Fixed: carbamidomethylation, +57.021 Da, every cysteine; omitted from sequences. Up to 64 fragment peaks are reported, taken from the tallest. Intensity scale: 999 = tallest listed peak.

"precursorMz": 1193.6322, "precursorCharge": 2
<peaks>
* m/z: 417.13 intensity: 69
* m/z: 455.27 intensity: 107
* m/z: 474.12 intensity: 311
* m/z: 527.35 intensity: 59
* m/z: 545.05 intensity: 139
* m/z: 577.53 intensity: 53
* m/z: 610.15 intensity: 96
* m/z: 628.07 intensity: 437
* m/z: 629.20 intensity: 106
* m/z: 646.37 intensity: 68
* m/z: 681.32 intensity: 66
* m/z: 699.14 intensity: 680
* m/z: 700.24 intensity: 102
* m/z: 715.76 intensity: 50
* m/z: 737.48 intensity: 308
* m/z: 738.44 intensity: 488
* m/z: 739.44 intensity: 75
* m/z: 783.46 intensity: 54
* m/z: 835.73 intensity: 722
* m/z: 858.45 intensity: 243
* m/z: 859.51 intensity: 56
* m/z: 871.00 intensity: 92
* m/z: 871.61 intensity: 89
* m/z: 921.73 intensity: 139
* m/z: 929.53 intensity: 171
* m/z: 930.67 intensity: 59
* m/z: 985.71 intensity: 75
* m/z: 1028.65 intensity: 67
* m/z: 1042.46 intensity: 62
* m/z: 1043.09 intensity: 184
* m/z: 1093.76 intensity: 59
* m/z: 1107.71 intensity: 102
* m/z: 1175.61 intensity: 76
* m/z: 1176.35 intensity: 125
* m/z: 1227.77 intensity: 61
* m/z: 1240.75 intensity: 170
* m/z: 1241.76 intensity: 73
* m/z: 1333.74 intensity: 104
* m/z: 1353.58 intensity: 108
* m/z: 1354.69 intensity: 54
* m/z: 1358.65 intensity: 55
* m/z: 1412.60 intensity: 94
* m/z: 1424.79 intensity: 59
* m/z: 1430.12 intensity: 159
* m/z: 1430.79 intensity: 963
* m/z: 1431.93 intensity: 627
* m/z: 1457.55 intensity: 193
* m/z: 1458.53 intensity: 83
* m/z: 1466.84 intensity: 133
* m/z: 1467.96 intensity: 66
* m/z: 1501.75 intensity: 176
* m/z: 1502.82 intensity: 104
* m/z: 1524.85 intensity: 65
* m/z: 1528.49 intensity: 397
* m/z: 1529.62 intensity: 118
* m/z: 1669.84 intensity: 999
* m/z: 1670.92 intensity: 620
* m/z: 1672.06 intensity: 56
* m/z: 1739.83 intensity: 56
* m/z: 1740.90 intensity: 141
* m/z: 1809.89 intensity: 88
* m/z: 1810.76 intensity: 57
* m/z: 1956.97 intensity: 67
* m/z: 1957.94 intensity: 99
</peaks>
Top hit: [Acetyl]-MEGGGATAPAAPHPAVAPLAFLLGK
Est. probability: 0.99
Next best: none
Modifications: acetylation on the N-terminus
Molecular formula: C109H172N28O30S
Calculated monoisotopic mass: 2385.2515 Da
Explained intensity: 73%
Bond coverage: 14 of 24
Order not shown by the fragments: M1-E2, P9-A10, H13-A15, P18-A20, L22-K25
Assignments:
- 417.13: b4
- 474.12: b5
- 545.05: b6
- 628.07: b7-H2O
- 629.20: b7-H2O isotope
- 699.14: b8-H2O
- 700.24: b8-H2O isotope
- 715.76: y14 2+
- 835.73: y17 2+
- 858.45: y8
- 859.51: y8 isotope
- 871.00: y18 2+
- 921.73: y19 2+
- 929.53: y9
- 930.67: y9 isotope
- 985.71: y21 2+
- 1028.65: y10
- 1042.46: y23 2+
- 1333.74: y13
- 1358.65: b15
- 1430.79: y14
- 1431.93: y14 isotope
- 1457.55: b16
- 1458.53: b16 isotope
- 1501.75: y15
- 1502.82: y15 isotope
- 1528.49: b17
- 1529.62: b17 isotope
- 1669.84: y17
- 1670.92: y17 isotope
- 1740.90: y18
- 1809.89: b20
- 1810.76: b20 isotope
- 1956.97: b21
- 1957.94: b21 isotope

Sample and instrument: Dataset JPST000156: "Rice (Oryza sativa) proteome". Organism(s): Oryza sativa. The sample: material: undifferentiated cultured cells; extract: tryptic digest. Digest: trypsin. Instrument of acquisition: LTQ Orbitrap. Low-resolution MS/MS; allow 0.5 m/z on fragment masses.